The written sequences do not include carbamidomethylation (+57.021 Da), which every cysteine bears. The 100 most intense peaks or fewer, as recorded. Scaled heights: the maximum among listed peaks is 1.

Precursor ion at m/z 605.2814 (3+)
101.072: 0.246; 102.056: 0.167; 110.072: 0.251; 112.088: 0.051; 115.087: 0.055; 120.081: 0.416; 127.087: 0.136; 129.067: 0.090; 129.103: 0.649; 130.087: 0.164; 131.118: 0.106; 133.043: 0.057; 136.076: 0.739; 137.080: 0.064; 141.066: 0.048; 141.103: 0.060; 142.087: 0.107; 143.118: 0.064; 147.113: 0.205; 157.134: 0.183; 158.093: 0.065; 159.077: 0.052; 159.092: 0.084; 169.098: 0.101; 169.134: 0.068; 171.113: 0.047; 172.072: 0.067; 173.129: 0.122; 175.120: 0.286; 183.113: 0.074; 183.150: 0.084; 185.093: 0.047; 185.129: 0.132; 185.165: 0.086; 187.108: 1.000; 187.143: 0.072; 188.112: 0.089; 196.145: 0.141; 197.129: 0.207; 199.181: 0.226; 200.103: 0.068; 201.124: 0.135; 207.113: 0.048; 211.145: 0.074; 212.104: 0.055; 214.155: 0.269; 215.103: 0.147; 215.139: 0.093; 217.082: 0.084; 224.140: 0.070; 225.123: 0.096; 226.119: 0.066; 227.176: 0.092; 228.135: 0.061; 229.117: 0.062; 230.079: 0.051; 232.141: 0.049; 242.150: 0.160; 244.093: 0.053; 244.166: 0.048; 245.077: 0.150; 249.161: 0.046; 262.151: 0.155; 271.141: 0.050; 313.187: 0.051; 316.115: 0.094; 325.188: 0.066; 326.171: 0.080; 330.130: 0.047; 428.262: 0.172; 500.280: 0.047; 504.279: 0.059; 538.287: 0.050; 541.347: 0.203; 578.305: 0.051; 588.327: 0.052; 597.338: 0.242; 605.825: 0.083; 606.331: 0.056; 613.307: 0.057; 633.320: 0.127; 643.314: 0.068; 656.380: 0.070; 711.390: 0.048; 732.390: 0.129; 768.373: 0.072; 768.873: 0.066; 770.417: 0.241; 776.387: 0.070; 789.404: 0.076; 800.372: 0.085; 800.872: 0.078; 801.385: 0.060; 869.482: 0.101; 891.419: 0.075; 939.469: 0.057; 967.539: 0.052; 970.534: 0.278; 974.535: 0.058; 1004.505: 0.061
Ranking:
#1 DVDEAYM[+15.9949]NKVELESR, 99%
Modified residues: oxidation on M7
Elemental formula: C75H120N20O30S
Calculated mass: 1812.8200 Da
Matched intensity: 29%
Bonds covered: 8 of 14
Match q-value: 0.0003
Protein match: Keratin, type II cytoskeletal 8 (KRT8, P05787)
Position in protein: 199-213
Neutral mass: 1812.822 Da
Order not shown by the fragments: D1-V2, E4-M7, N8-K9, L12-E13
Peak assignments: immonium E at 102.056, immonium R-NH3 at 112.088, immonium Y at 136.076, immonium Y 13C at 137.080, y1-NH3 at 158.093, y1 at 175.120, a2 at 187.108, a2 13C at 188.112, b2 at 215.103, y2 at 262.151, int. DEA at 316.115, b3 at 330.130, y4 at 504.279, y5 at 633.320, y6 at 732.390, y13-CH4SO++ at 768.373, y13-CH4SO++ 13C at 768.873, y13++ at 800.372, y13++ 13C at 800.872, y8 at 974.535

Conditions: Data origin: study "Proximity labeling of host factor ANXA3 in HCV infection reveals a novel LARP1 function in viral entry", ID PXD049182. The study looks for host proteins near annexin A3 (ANXA3) in hepatitis C virus-infected hepatoma cells, using BioID2 proximity labeling with SILAC quantification. ANXA3-BioID2 or BioID2-only cells, HCV-infected or uninfected, were biotin-labeled. Experimental condition: organism: Homo sapiens; hepatitis C virus; strain: Huh7.5; material: cell lysate streptavidin pull-down; extract: biotinylated proteins, streptavidin enrichment, in-gel trypsin digest. Digestion: trypsin. Fragmentation was carried out by HCD, with Q Exactive as the instrument.